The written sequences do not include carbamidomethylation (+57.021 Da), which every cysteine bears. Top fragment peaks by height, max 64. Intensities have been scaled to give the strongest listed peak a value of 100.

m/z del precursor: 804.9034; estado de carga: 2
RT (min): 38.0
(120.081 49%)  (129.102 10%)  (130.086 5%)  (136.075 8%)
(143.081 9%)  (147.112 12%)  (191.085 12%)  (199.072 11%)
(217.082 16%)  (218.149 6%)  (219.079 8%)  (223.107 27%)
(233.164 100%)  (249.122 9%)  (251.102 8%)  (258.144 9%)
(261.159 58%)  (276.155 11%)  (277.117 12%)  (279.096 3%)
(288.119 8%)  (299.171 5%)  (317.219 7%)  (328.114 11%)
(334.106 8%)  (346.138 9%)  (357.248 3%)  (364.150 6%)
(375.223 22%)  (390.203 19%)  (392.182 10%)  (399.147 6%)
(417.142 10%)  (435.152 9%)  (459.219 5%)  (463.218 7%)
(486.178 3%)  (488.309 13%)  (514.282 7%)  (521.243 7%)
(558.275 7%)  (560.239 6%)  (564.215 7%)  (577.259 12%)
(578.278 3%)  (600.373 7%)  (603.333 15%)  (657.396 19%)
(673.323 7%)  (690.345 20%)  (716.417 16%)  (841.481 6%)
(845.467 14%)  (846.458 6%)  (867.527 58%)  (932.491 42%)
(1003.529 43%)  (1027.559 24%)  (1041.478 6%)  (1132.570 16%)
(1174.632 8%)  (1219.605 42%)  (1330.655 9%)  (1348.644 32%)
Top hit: LFESEASEIDIVEK
ID confidence: 0.99
Chemical formula: C71H113N15O27 | Theoretical neutral mass: 1607.7930 Da | Mass error: -0.5 ppm | Intensity explained: 62% | Protein: Neuropeptide (NEZAVI_LOCUS15863, A0A9P0HVU8) | Position in protein: 194-207 | Species: Nezara viridula | Measured neutral mass: 1607.792 Da
Ions assigned:
(120.081 49%)(immonium F)  (129.102 10%)(y1-18)  (130.086 5%)(y1-17)  (136.075 8%)(none)
(143.081 9%)(none)  (147.112 12%)(y1)  (191.085 12%)(none)  (199.072 11%)(internal-ES-18)
(217.082 16%)(internal-ES)  (218.149 6%)(none)  (219.079 8%)(none)  (223.107 27%)(none)
(233.164 100%)(a2)  (249.122 9%)(internal-FE-28)  (251.102 8%)(none)  (258.144 9%)(y2-18)
(261.159 58%)(b2)  (276.155 11%)(y2)  (277.117 12%)(internal-FE)  (279.096 3%)(none)
(288.119 8%)(internal-SEA)  (299.171 5%)(none)  (317.219 7%)(none)  (328.114 11%)(none)
(334.106 8%)(none)  (346.138 9%)(internal-FES-18)  (357.248 3%)(none)  (364.150 6%)(internal-FES)
(375.223 22%)(y3)  (390.203 19%)(b3)  (392.182 10%)(none)  (399.147 6%)(none)
(417.142 10%)(none)  (435.152 9%)(none)  (459.219 5%)(b4-18)  (463.218 7%)(none)
(486.178 3%)(none)  (488.309 13%)(y4)  (514.282 7%)(none)  (521.243 7%)(none)
(558.275 7%)(y10-17^2+)  (560.239 6%)(none)  (564.215 7%)(none)  (577.259 12%)(none)
(578.278 3%)(none)  (600.373 7%)(none)  (603.333 15%)(y5)  (657.396 19%)(none)
(673.323 7%)(none)  (690.345 20%)(none)  (716.417 16%)(y6)  (841.481 6%)(none)
(845.467 14%)(y7)  (846.458 6%)(none)  (867.527 58%)(none)  (932.491 42%)(y8)
(1003.529 43%)(y9)  (1027.559 24%)(none)  (1041.478 6%)(none)  (1132.570 16%)(y10)
(1174.632 8%)(none)  (1219.605 42%)(y11)  (1330.655 9%)(none)  (1348.644 32%)(y12)

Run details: The biological material was derived from Nezara viridula. Sample details: material: salivary glands; sex and stage: mature female; extract: soluble protein extract, trypsin digest. Digest: trypsin. Acquired on Q Exactive Plus.